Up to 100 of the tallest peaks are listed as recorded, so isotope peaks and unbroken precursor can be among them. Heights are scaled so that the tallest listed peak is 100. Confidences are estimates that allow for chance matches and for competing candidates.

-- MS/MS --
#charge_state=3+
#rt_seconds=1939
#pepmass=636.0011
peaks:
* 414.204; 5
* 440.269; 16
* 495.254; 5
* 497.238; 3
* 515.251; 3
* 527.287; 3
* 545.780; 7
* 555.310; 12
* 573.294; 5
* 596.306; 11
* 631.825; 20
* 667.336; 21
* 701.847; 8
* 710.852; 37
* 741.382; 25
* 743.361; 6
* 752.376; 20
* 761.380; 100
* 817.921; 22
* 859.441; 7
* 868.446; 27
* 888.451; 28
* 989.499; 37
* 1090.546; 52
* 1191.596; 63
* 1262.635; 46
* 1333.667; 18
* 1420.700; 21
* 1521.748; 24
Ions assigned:
ion	m/z
y7^2	495.254
y8^2	545.780
y9^2	596.306
y10^2	631.825
y11^2	667.336
y12-H2O^2	701.847
y12^2	710.852
y5	741.382
y13-H2O^2	752.376
y13^2	761.380
y14^2	817.921
y15-H2O^2	859.441
y15^2	868.446
y6	888.451
y7	989.499
y8	1090.546
y9	1191.596
y10	1262.635
y11	1333.667
y12	1420.700
y13	1521.748
Best candidate: GITITSAATTTFWDKHR
Assignment confidence: confident
PTMs: none
Molecular formula: C85H132N24O26
Calculated mass: 1904.9745 Da
Mass error: +3.7 ppm
Cleavages seen: 11 of 16
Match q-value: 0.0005
Neutral mass: 1904.981 Da
Residues whose order the peaks leave open: G1-I2, W13-R17

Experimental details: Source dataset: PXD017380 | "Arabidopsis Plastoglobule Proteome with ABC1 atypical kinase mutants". Sample species: Arabidopsis thaliana. Sample details: strain: Col-0; time: 2.5 weeks growth; medium: soil, 16 hour photoperiod. Digested with trypsin. These spectra were measured on Q Exactive.